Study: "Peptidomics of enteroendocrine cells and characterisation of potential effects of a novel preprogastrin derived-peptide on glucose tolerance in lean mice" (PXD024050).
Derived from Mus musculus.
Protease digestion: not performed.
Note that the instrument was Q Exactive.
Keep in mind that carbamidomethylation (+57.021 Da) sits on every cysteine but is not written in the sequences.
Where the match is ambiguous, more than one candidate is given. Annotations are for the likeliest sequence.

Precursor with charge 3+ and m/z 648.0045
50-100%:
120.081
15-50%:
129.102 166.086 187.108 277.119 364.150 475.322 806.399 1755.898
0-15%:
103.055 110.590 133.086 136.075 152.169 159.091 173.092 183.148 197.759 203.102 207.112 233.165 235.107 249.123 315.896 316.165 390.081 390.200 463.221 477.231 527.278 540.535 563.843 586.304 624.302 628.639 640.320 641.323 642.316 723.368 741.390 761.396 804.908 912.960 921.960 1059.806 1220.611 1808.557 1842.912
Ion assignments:
120.08,imm. F
166.09,y1
173.09,int TA
187.11,b2
207.11,int SF-CO
235.11,int SF
249.12,int FE-CO
277.12,int FE
316.17,b3-H2O
364.15,int SFE
390.20,int FEL
463.22,b4
477.23,int SFEL
527.28,int PKTAE
641.32,int PKTAEN
642.32,precursor-NH3+++
723.37,b6
804.91,y14++
806.40,y7
912.96,y16-H2O++
921.96,y16++
1755.90,y15
1842.91,y16
Leading candidate: VSFELFADKVPKTAENF - 90%
Formula: C91H136N20O27
Precursor error: +1.7 ppm
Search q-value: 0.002
Protein match: Peptidyl-prolyl cis-trans isomerase A (Ppia, P17742)
Species: Mus musculus
Precursor neutral mass: 1940.992 Da
Residues the ladder does not order: L5-F6, A7-V10, P11-N16